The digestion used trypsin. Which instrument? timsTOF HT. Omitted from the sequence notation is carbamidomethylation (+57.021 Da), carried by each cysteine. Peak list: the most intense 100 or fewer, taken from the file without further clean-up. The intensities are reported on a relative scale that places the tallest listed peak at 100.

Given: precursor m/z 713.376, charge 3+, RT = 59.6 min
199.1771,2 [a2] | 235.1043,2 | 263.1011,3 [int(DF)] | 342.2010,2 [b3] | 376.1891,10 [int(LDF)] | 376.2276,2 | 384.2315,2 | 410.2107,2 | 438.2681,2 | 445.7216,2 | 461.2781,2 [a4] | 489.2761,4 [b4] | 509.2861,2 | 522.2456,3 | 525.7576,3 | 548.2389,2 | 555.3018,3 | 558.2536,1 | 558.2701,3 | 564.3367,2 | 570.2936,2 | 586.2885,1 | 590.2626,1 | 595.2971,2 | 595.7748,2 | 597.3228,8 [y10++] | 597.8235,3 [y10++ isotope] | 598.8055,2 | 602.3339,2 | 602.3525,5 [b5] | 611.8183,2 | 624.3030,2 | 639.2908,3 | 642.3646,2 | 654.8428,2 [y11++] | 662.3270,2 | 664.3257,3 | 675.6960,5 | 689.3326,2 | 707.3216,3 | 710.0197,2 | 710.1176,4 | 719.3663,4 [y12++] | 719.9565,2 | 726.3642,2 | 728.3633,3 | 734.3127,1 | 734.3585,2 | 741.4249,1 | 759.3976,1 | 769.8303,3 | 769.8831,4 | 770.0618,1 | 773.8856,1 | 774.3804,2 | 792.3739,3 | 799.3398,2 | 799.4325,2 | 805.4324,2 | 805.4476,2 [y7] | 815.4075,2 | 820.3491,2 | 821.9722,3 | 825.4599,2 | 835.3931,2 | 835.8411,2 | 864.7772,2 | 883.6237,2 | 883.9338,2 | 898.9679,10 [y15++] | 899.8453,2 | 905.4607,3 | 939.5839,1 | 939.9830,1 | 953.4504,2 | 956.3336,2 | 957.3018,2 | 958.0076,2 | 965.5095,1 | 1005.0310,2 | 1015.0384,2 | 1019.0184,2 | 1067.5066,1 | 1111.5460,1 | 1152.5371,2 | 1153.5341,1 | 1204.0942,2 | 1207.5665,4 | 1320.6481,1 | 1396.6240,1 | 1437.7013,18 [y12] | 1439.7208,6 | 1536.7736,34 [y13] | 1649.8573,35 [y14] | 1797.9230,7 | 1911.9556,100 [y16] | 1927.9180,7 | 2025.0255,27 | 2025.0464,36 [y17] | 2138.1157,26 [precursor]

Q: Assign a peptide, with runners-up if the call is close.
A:
1. ILDFLVEN[Deamidated]TRMPFTEIAK [confident]

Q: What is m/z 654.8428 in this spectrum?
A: What appears at m/z 654.8428 is y11++, namely the last 11 residues (NTRMPFTEIAK), charge 2+.